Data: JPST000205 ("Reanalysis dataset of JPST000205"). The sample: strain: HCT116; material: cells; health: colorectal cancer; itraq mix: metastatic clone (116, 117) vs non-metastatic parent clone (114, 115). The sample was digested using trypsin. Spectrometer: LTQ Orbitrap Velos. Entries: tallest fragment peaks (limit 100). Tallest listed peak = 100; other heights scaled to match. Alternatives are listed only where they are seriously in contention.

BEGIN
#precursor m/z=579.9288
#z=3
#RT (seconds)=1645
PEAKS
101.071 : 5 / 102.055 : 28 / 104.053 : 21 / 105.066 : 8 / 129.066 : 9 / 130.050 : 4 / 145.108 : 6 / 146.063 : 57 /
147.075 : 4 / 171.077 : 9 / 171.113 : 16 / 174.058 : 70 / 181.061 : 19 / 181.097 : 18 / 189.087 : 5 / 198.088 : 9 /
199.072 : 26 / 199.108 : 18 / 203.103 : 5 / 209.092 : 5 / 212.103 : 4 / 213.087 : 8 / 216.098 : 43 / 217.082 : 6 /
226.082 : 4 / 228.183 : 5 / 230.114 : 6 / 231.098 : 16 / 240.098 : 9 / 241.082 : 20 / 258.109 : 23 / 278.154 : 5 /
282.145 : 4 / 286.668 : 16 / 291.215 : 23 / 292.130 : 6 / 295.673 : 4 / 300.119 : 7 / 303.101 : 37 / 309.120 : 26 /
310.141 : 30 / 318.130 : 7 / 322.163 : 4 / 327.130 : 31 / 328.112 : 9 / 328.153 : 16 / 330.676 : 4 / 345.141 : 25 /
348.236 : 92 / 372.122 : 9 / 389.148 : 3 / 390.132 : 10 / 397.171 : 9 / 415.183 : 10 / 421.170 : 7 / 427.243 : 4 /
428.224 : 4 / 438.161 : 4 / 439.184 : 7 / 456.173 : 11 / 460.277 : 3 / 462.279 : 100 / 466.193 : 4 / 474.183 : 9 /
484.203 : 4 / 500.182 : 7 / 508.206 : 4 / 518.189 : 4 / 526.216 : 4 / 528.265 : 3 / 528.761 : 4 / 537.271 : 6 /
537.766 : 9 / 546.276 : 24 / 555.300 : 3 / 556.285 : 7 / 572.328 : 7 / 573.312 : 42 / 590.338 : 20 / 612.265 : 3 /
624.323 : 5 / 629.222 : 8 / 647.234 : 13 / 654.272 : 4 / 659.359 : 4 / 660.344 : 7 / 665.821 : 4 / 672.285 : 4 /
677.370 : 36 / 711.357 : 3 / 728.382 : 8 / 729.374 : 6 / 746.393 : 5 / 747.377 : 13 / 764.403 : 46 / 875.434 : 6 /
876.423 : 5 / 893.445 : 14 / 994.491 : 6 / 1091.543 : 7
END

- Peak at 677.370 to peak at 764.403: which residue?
  Here the gap is 87.033, a match for serine (S) with its residue mass of 87.032.

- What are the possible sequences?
  (ac)-MESQEPTESSQNGK(itraq4), 0.99

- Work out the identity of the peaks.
  101.071 -> Q immonium; 102.055 -> E immonium; 104.053 -> M immonium; 145.108 -> tag ion; 146.063 -> a1; 171.113 -> internal PT-CO; 174.058 -> b1; 181.097 -> internal PT-H2O; 189.087 -> internal ES-CO; 198.088 -> internal SQ-H2O; 199.072 -> internal ES-H2O; 199.108 -> internal PT; 203.103 -> internal TE-CO; 213.087 -> internal TE-H2O; 216.098 -> internal SQ; 217.082 -> internal ES; 230.114 -> internal QE-CO; 231.098 -> internal TE; 240.098 -> internal QE-H2O; 258.109 -> internal QE; 291.215 -> y1; 295.673 -> y4²⁺; 300.119 -> internal TES-H2O; 303.101 -> b2; 310.141 -> internal EPT-H2O; 318.130 -> internal TES; 327.130 -> internal ESQ-H2O; 328.153 -> internal EPT; 330.676 -> y5-NH3²⁺; 345.141 -> internal ESQ; 348.236 -> y2; 372.122 -> b3-H2O; 390.132 -> b3; 415.183 -> internal PTES; 462.279 -> y3; 474.183 -> internal ESQE; 500.182 -> b4-H2O; 518.189 -> b4; 537.271 -> y9-H2O²⁺; 537.766 -> y9-NH3²⁺; 546.276 -> y9²⁺; 572.328 -> y4-H2O; 573.312 -> y4-NH3; 590.338 -> y4; 629.222 -> b5-H2O; 647.234 -> b5; 659.359 -> y5-H2O; 660.344 -> y5-NH3; 665.821 -> y11-H2O²⁺; 677.370 -> y5; 746.393 -> y6-H2O; 747.377 -> y6-NH3; 764.403 -> y6; 875.434 -> y7-H2O; 876.423 -> y7-NH3; 893.445 -> y7; 994.491 -> y8; 1091.543 -> y9

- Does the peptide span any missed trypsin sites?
  Missed cleavages: none.